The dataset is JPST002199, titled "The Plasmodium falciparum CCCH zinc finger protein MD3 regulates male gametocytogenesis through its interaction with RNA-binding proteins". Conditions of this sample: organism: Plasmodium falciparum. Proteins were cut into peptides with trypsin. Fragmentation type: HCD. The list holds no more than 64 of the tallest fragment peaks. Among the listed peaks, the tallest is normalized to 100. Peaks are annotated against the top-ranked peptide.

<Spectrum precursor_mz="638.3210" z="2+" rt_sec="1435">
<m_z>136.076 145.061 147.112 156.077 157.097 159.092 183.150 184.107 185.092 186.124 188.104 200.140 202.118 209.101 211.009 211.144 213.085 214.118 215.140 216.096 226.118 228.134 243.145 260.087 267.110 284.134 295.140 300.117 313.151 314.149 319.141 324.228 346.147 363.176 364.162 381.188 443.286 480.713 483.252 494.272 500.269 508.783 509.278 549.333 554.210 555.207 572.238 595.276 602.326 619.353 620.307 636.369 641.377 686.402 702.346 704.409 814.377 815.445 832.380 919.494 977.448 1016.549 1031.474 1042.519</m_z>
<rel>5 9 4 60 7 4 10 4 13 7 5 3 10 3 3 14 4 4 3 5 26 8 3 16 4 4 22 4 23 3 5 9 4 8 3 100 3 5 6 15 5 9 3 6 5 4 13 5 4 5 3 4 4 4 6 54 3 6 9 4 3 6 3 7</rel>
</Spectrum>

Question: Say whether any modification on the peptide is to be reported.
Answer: No modification to report.

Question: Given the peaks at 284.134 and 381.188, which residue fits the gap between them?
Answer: It works out to 97.054, which fits proline (P) (residue mass 97.053).

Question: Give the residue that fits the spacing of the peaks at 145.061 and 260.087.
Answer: A difference of 115.026 is observed; it matches aspartate (D), residue mass 115.027.

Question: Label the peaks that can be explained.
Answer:
* 381.188 = y3
* 156.077 = y1
* 704.409 = y6
* 226.118 = int. QP
* 313.151 = int. PSQ
* 295.140 = int. PSQ-H2O
* 260.087 = b3
* 494.272 = y4
* 211.144 = int. PL
* 185.092 = int. PS
* 183.150 = int. PL-CO
* 324.228 = int. PLL
* 145.061 = b2
* 508.783 = y9++
* 363.176 = y3-H2O
* 157.097 = int. PS-CO
* 1016.549 = y9
* 815.445 = y7-NH3
* 216.096 = int. SQ
* 500.269 = y9-NH3++
* 188.104 = int. SQ-CO
* 267.110 = y2-NH3
* 919.494 = y8
* 300.117 = int. DPS
* 284.134 = y2
* 636.369 = int. PSQPLL
* 555.207 = b6-NH3
* 213.085 = int. DP
* 364.162 = y3-NH3

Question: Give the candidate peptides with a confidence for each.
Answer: SGDPSQPLLPQH
Estimated probability: 99%
Other possibilities: nothing close

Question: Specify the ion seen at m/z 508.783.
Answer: m/z: 508.783 | Ion: y9++ | Description: the last 9 residues (PSQPLLPQH), charge 2+